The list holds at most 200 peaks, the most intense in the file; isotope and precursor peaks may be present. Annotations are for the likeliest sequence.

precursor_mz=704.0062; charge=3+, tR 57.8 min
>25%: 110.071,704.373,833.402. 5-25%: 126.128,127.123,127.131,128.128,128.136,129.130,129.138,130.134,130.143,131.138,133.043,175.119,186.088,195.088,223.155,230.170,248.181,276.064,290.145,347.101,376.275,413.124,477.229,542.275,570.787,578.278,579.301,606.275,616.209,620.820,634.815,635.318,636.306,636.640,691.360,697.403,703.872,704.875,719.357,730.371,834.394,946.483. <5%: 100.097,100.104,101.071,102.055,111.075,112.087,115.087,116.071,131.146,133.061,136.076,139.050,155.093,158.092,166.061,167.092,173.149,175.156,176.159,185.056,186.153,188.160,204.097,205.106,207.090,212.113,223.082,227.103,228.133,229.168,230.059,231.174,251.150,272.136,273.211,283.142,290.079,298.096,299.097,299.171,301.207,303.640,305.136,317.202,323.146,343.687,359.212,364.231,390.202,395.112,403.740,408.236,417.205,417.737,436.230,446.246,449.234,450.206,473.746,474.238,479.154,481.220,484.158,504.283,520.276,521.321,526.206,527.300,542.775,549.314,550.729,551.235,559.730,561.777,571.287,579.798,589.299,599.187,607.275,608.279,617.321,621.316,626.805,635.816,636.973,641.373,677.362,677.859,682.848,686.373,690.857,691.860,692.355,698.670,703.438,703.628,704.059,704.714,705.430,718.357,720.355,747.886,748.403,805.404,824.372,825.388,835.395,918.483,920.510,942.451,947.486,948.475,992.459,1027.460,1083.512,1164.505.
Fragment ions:
ion	m/z
imm Q	101.071
imm E	102.055
imm H	110.071
imm H iso1	111.075
tag reporter	126.128
tag reporter	127.123
tag reporter	127.131
tag reporter	128.128
tag reporter	128.136
tag reporter	129.130
tag reporter	129.138
tag reporter	130.134
tag reporter	130.143
tag reporter	131.138
tag reporter	131.146
imm C(cam)	133.043
y1	133.061
int(HG-CO)	167.092
y2-H2O	186.088
int(HG)	195.088
y2	204.097
int(IH-CO)	223.155
int(IN)	228.133
tag ion	230.170
tag ion iso1	231.174
int(IH)	251.150
int(C(cam)D)	276.064
int(C(cam)E)	290.079
int(HC(cam))	298.096
int(HC(cam)) iso1	299.097
int(GQI)	299.171
b1	317.202
int(HGQ)	323.146
int(C(cam)DA)	347.101
int(ILH)	364.231
int(HC(cam)D)	413.124
int(IHGQ)	436.230
a2	449.234
b2	477.229
y4	479.154
int(HC(cam)DA)	484.158
int(LHC(cam)D)	526.206
b7(2+)	542.275
b7(2+) iso1	542.775
b8-H2O(2+)	561.777
b8(2+)	570.787
b8(2+) iso1	571.287
a3	578.278
y5-NH3	599.187
b3	606.275
b3 iso1	607.275
b3 iso2	608.279
y5	616.209
b9(2+)	634.815
b9(2+) iso1	635.318
b9(2+) iso2	635.816
b10-NH3(2+)	682.848
b10(2+)	691.360
b10(2+) iso1	691.860
b10(2+) iso2	692.355
b4	719.357
b4 iso1	720.355
a5	805.404
y7-H2O	824.372
b5	833.402
a6	918.483
b6	946.483
b6 iso1	947.486
y9	1027.460
Interpretation: (tmt)-SC(cam)EINIHGQILHC(cam)DAN
Confidence in the match: 0.99
Other candidates: none found
PTMs: a TMT 6/10/11-plex tag on the N-terminus, carbamidomethylation on C2 and carbamidomethylation on C13
Molecular formula: C84[13C]4H141N26[15N]O29S2
Calculated monoisotopic mass: 2108.9934 Da
Intensity explained: 67%
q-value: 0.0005
Observed mass: 2108.997 Da

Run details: The sample is from Bos taurus. Experimental condition: strain: Holstein; material: blood plasma. Proteolysis was carried out with trypsin. Instrument used: Q Exactive Plus.